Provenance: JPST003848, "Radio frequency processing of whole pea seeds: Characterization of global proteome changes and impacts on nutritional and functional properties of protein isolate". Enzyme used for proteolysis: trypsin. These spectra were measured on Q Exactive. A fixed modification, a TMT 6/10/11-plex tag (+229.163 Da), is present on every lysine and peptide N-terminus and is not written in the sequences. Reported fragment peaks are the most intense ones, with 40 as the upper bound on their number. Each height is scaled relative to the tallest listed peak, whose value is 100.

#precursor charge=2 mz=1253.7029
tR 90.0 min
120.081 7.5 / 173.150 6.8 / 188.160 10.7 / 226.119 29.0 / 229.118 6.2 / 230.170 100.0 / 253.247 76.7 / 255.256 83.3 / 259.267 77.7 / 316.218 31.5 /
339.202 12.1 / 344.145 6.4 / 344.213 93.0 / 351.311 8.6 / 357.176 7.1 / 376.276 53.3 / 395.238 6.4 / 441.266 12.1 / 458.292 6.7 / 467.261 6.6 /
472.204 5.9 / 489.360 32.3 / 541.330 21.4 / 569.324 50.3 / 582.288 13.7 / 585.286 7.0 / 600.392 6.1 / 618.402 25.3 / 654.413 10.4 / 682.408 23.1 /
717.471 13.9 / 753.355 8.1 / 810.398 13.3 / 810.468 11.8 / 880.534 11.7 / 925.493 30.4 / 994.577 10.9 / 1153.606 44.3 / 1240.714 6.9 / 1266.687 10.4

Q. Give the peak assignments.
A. [(120.081, "imm. F"), (226.119, "internal PQ"), (229.118, "internal DL"), (230.170, "intact tag"), (316.218, "a1"), (339.202, "internal PQL"), (344.145, "internal DLD"), (344.213, "b1"), (357.176, "internal LQD"), (376.276, "y1"), (441.266, "b2"), (467.261, "internal PQLQ"), (472.204, "internal QDLD"), (489.360, "y2"), (541.330, "a3"), (569.324, "b3"), (582.288, "internal PQLQD"), (600.392, "y3-H2O"), (618.402, "y3"), (654.413, "a4"), (682.408, "b4"), (717.471, "y4"), (810.468, "b5"), (880.534, "y5"), (925.493, "b6"), (994.577, "y6"), (1153.606, "b8"), (1240.714, "y8"), (1266.687, "b9")]

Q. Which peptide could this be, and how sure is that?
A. NPQLQDLDIFVNYVEIK [near certain]

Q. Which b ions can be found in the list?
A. b1, b2, b3, b4, b5, b6, b8 and b9.

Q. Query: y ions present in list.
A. y1, y2, y3, y4, y5, y6 and y8.

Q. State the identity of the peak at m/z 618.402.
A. Ion: y3. m/z: 618.402. Corresponds to the last 3 residues (EIK), charge 1+.